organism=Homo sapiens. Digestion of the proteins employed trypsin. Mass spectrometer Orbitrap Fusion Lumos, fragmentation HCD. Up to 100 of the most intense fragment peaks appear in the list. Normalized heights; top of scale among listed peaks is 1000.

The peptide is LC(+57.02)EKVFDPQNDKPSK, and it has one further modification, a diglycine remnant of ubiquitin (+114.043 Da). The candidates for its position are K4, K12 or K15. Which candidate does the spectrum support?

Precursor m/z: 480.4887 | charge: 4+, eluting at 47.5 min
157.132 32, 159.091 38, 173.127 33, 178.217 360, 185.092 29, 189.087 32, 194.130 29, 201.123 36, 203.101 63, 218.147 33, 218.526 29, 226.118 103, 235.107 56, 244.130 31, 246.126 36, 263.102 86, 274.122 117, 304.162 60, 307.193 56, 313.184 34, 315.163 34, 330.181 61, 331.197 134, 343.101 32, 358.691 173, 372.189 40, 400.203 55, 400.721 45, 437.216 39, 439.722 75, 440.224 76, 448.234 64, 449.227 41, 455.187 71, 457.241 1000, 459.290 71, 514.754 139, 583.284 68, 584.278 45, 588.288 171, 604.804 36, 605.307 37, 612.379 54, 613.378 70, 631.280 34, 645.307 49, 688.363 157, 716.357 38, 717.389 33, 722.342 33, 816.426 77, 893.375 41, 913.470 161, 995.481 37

The site is K4, and the peptide is written LC(+57.02)EK(+114.04)VFDPQNDKPSK. The ions y8++ at 457.241, y10++ at 588.288 and y8 at 913.470 fit K4 and not K12. Checked against y8++ at 457.241, y10++ at 588.288 and y8 at 913.470: K4 fits, no fit for K15.

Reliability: 0.99
Labelled peaks: 185.092 = int. PS; 226.118 = int. PQ; 235.107 = int. FD-CO; 244.130 = int. DK; 246.126 = a2; 263.102 = int. FD; 274.122 = b2; 313.184 = y3-H2O; 331.197 = y3; 372.189 = int. EK(+114.04); 400.203 = y7-NH3++; 437.216 = b6-H2O++; 448.234 = y8-H2O++; 455.187 = int. DPQN; 457.241 = y8++; 459.290 = y4; 514.754 = y9++; 583.284 = int. PQNDK; 588.288 = y10++; 645.307 = b4; 688.363 = y6; 816.426 = y7; 913.470 = y8